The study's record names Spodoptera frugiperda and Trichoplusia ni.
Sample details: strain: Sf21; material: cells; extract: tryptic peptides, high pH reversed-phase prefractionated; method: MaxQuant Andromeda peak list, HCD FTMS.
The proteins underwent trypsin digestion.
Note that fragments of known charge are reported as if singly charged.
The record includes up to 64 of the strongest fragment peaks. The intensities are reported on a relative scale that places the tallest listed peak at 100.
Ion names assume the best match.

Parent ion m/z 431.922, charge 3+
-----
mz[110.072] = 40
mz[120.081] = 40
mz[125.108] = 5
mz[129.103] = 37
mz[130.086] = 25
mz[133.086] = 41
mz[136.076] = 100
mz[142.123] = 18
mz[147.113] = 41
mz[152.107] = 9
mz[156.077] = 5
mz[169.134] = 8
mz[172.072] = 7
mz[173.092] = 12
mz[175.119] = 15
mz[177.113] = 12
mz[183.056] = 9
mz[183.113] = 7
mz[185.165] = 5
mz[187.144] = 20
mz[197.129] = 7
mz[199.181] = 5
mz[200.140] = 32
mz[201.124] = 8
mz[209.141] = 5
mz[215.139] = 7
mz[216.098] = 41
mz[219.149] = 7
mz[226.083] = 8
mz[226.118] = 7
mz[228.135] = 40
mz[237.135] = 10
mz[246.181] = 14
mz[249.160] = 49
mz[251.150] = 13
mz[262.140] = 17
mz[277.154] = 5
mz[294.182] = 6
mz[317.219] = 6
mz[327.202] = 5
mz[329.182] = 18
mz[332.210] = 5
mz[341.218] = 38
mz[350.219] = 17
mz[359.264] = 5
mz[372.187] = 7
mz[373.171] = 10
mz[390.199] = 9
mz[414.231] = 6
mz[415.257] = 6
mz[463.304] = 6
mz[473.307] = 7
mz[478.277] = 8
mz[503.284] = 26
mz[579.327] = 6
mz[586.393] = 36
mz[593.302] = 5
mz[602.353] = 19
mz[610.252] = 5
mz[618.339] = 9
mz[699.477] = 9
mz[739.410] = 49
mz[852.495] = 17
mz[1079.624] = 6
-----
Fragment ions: 110.072 is immonium H; 129.103 is y(1)-H2O; 130.086 is y(1)-NH3; 147.113 is y(1); 187.144 is a(2); 197.129 is b(2)-H2O; 215.139 is b(2); 262.140 is y(2); 329.182 is b(3); 341.218 is internal NLL; 350.219 is internal LHV; 372.187 is y(3)-H2O; 373.171 is y(3)-NH3; 390.199 is y(3); 463.304 is internal LLHV; 478.277 is internal NLLH; 503.284 is y(4); 602.353 is y(5); 739.410 is y(6); 852.495 is y(7); 1079.624 is y(9)
Best hit: LTNLLHVIQDK [0.99]
Precursor neutral mass: 1292.744 Da